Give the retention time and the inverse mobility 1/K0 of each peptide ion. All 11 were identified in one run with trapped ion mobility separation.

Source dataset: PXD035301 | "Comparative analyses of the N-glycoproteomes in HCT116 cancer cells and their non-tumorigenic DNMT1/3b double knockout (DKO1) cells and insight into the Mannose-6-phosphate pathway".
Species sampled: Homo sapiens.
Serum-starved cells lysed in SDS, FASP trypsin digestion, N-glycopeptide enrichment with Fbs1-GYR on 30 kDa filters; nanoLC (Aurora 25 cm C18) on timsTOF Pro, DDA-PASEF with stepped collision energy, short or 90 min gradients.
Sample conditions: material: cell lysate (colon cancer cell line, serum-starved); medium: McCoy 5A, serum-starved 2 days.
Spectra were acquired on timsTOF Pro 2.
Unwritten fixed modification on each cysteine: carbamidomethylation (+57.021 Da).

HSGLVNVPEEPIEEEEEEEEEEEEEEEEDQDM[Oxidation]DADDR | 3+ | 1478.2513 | 65.1 min | 1.164
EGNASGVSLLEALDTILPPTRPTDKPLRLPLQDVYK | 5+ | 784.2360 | 96.1 min | 0.969
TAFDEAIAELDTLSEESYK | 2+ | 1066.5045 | 95.7 min | 1.172
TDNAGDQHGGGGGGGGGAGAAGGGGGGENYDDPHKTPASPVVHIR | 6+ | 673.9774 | 28.1 min | 0.971
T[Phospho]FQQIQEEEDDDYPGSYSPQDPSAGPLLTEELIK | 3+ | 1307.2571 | 91.8 min | 1.141
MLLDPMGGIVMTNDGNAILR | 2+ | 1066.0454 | 91.3 min | 1.208
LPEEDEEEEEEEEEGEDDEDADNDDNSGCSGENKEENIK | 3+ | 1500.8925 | 36.9 min | 1.150
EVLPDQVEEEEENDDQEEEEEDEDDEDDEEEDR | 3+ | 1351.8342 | 52.7 min | 1.093
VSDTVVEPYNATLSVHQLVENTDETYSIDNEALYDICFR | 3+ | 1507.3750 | 95.4 min | 1.239
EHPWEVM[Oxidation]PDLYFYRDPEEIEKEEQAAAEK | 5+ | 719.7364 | 72.5 min | 0.862
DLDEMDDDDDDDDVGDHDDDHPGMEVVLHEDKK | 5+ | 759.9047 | 49.3 min | 0.916